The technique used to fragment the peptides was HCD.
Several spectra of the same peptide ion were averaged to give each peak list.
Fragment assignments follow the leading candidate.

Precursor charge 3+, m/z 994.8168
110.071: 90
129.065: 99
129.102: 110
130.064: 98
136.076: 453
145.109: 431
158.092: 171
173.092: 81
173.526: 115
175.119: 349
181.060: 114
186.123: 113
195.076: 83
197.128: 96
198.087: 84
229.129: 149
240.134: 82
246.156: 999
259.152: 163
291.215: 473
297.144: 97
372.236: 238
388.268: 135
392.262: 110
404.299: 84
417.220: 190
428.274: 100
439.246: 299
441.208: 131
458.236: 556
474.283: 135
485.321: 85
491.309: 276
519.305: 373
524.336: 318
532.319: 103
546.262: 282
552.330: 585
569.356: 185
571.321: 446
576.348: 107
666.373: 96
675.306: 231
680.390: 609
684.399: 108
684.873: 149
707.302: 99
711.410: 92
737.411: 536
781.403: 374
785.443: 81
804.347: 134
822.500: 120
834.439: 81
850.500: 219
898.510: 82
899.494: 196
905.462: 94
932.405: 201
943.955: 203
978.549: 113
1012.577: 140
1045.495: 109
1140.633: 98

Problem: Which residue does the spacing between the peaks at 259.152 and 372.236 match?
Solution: gap=113.084; residue=leucine or isoleucine (L/I); residue mass=113.084

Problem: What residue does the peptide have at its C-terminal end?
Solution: Arginine (R)

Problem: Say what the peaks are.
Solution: 175.119 (y1 +R) | 417.220 (y3 +NQ) | 546.262 (y4 +E) | 675.306 (y5 +E) | 804.347 (y6 +E) | 932.405 (y7 +Q) | 1045.495 (y8 +I) | 943.955 (y13^2) | 259.152 (b1 +(itraq4)-N) | 372.236 (b2 +L) | 519.305 (b3 +F) | 666.373 (b4 +F) | 781.403 (b5 +D) | 684.873 (b9^2) | 158.092 (y1-17) | 491.309 (a3) | 136.076 (Y immonium) | 145.109 (cleaved tag)

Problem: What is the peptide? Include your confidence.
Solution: (itraq4)-NLFFDSIDK(itraq4)YYNEIQEEENQR
Chance of being right: 0.99

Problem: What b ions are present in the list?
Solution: b1, b2, b3, b4, b5 and b9.

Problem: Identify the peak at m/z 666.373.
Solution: The identity of the m/z 666.373 peak is b4: the first 4 residues (NLFF), charge 1+.